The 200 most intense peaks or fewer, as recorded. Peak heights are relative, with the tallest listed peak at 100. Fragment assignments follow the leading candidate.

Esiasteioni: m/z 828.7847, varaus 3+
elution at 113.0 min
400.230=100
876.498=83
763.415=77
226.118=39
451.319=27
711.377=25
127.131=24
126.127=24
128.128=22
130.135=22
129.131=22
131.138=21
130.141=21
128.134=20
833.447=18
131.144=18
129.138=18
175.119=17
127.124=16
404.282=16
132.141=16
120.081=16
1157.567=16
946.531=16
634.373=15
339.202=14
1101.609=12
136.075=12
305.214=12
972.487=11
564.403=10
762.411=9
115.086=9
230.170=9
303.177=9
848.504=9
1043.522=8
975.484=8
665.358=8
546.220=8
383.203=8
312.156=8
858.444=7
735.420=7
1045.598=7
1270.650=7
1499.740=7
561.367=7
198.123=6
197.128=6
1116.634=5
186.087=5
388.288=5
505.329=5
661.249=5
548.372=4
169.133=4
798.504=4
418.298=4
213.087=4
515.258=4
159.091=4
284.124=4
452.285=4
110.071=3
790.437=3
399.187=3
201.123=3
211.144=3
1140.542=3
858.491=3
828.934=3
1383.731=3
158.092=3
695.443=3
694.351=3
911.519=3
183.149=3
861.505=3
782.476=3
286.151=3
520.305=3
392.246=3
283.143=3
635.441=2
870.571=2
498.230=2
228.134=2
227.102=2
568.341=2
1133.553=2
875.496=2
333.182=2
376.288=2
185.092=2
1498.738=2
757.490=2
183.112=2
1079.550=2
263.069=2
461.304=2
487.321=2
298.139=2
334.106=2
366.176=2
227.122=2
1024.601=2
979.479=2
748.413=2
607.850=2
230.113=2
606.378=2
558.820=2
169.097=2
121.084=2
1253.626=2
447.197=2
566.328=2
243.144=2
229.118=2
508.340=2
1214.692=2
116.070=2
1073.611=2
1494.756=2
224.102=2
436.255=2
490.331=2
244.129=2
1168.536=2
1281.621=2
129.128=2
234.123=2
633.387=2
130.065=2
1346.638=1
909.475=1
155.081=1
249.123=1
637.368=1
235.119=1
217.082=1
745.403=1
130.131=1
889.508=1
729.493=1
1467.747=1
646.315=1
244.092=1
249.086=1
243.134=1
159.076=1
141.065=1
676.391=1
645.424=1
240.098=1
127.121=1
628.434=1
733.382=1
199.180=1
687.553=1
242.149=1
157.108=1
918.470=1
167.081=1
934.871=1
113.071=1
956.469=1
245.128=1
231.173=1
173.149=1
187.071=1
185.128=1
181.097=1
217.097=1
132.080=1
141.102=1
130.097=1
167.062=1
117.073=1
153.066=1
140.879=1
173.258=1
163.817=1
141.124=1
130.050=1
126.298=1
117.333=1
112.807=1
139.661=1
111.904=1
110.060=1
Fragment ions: 175.119 y1 +R, 303.177 y2 +Q, 400.230 y3 +P, 515.258 y4 +D, 711.377 y6 +PV, 858.444 y7 +F, 972.487 y8 +N, 1043.522 y9 +A, 1157.567 y10 +N, 1270.650 y11 +I, 1383.731 y12 +L, 404.282 b1 +[+304.2071]-V, 505.329 b2 +T, 634.373 b3 +E, 763.415 b4 +E, 876.498 b5 +L, 1101.609 b7 +PQ, 1214.692 b8 +L, 157.108 y1-H2O, 158.092 y1-NH3, 286.151 y2-NH3, 383.203 y3-NH3, 498.230 y4-NH3, 249.123 y4-H2O^2, 694.351 y6-NH3, 1140.542 y10-NH3, 1253.626 y11-NH3, 1494.756 y13-NH3, 487.321 b2-H2O, 745.403 b4-H2O, 858.491 b5-H2O, 376.288 a1, 606.378 a3, 735.420 a4, 848.504 a5, 1073.611 a7, 169.133 int PV-CO, 183.149 int LP-CO, 185.092 int DP-CO, 186.087 int NA, 197.128 int PV, 198.123 int PQ-CO, 211.144 int LP, 213.087 int DP, 226.118 int PQ, 228.134 int IN, 242.149 int QL, 243.134 int EL, 245.128 int FP, 312.156 int PVD, 339.202 int LPQ, 447.197 int NANF, 452.285 int LPQL, 566.328 int PQLIN, 637.368 int PQLINA, 120.081 imm(F), 305.214 tag ion, 126.127 reporter, 127.121 reporter, 127.124 reporter, 127.131 reporter, 128.128 reporter, 128.134 reporter, 129.128 reporter, 129.131 reporter, 129.138 reporter, 130.131 reporter, 130.135 reporter, 130.141 reporter, 131.138 reporter, 131.144 reporter, 132.141 reporter, 121.084 imm(F) 13C, 227.122 int PQ 13C
Assignment: [+304.2071]-VTEELPQLINANFPVDPQR (prob. 99%)
Precursor mass error: -0.9 ppm
Intensity explained: 71%
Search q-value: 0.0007
Protein match: S-formylglutathione hydrolase (Esd, Q9R0P3)
Protein's organism: Mus musculus
Precursor neutral mass: 2483.332 Da
Residues whose order the peaks leave open: P6-Q7, P14-V15

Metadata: The sample derives from Mus musculus. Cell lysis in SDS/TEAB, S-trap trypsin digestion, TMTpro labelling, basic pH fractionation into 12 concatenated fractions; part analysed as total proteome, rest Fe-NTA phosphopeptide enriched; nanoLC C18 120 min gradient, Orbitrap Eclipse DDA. Sample conditions: material: chondrocytes; extract: total protein (unenriched); fraction: 04. enzyme=trypsin.